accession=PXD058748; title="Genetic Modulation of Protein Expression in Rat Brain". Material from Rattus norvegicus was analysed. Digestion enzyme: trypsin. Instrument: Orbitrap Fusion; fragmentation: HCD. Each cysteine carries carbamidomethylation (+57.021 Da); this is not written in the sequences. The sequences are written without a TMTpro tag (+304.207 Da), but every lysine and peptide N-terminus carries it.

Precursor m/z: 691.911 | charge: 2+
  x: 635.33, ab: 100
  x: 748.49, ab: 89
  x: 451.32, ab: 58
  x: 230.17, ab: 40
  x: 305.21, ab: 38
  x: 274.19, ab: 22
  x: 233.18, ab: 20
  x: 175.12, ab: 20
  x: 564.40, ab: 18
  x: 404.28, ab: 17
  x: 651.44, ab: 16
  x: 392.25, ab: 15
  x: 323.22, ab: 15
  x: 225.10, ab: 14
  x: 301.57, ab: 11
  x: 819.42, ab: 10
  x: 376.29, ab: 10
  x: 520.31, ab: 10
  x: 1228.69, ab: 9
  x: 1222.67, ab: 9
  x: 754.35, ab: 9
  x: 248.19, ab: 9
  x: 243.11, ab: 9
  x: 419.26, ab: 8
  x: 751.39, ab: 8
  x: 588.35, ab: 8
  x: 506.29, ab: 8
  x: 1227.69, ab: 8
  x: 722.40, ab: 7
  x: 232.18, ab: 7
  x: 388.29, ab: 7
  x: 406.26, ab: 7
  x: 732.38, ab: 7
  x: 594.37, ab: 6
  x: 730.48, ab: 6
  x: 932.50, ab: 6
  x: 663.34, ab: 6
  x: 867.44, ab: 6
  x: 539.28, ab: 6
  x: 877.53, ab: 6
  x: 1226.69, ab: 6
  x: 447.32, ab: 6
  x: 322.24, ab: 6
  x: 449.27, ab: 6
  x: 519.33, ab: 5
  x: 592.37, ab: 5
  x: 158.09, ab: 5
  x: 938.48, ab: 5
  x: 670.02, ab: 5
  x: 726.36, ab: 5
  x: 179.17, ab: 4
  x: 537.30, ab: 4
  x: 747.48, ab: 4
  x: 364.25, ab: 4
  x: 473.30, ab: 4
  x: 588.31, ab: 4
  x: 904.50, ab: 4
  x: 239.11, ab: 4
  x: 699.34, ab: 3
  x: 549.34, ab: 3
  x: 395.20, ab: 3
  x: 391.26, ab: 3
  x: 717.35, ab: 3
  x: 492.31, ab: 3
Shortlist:
- SGADPSLK (0.99)
Modifications: only the fixed ones; Molecular formula: C48[13C]14H105N11[15N]4O19; Calculated monoisotopic mass: 1381.8062 Da; Explained intensity: 49%; Cleavages seen: 7 of 7; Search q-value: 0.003; From protein: Oxysterol-binding protein-related protein 1 (Osbpl1a, Q8K4M9); Precursor neutral mass: 1381.807 Da; Order taken from the database: none
Peak identities: 635.33: b4, 748.49: y4, 451.32: y1, 305.21: whole tag, 564.40: y2, 651.44: y3, 392.25: b1, 819.42: b6, 520.31: b3, 732.38: b5, 730.48: y4-H2O, 932.50: b7, 449.27: b2, 364.25: a1, 904.50: a7, 492.31: a3